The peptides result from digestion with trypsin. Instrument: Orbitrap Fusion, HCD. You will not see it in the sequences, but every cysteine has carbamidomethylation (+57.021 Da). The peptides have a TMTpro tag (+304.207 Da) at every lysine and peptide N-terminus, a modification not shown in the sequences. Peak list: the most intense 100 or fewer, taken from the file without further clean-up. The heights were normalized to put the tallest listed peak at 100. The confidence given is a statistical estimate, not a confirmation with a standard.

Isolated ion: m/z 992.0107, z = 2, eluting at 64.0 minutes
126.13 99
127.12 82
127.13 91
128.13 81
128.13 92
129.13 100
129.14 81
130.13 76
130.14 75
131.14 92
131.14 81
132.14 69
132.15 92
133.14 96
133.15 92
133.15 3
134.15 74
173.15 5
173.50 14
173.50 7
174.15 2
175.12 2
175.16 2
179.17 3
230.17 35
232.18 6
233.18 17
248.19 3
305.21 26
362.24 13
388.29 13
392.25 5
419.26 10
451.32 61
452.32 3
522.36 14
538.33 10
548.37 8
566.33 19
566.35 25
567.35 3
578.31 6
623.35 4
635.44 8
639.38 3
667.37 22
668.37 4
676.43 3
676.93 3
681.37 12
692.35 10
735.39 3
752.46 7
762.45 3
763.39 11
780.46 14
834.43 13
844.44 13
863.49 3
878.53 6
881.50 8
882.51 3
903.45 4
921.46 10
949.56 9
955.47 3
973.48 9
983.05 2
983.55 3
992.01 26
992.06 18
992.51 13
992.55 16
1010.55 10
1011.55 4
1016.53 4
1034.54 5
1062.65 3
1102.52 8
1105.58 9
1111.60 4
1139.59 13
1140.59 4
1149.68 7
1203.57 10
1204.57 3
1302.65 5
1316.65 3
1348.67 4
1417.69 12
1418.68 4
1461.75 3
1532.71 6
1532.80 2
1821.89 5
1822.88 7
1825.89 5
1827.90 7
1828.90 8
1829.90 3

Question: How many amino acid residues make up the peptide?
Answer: 12 amino acid residues.

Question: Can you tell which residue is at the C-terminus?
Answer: K, lysine.

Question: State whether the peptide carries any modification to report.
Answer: No.

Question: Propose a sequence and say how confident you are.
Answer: GGFTLTEEYDDK (0.99)

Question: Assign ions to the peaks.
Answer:
reporter ion: 126.13
reporter ion: 127.12
reporter ion: 127.13
reporter ion: 128.13
reporter ion: 128.13
reporter ion: 129.13
reporter ion: 129.14
reporter ion: 130.13
reporter ion: 130.14
reporter ion: 131.14
reporter ion: 131.14
reporter ion: 132.14
reporter ion: 132.15
reporter ion: 133.14
reporter ion: 133.15
reporter ion: 133.15
reporter ion: 134.15
cleaved tag: 305.21
b1: 362.24
b2: 419.26
y1: 451.32
y1 isotope: 452.32
a3: 538.33
b3: 566.33
y2: 566.35
y2 isotope: 567.35
a4: 639.38
b4: 667.37
b4 isotope: 668.37
y3: 681.37
a5: 752.46
b5-H2O: 762.45
b5: 780.46
y4: 844.44
b6-H2O: 863.49
b6: 881.50
b6 isotope: 882.51
y5-H2O: 955.47
y5: 973.48
prec++: 992.01
prec++ isotope: 992.51
b7: 1010.55
b7 isotope: 1011.55
y6: 1102.52
a8: 1111.60
b8: 1139.59
b8 isotope: 1140.59
y7: 1203.57
y7 isotope: 1204.57
b9: 1302.65
y8: 1316.65
b10: 1417.69
b10 isotope: 1418.68
b11: 1532.71

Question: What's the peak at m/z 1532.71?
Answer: Peak at m/z 1532.71, assigned b11: the first 11 residues (GGFTLTEEYDD), charge 1+.

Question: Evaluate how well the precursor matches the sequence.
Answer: Calculation gives m/z 992.0138, hence an error of -3.1 ppm.

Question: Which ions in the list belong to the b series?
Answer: b1, b2, b3, b4, b5, b6, b7, b8, b9, b10 and b11.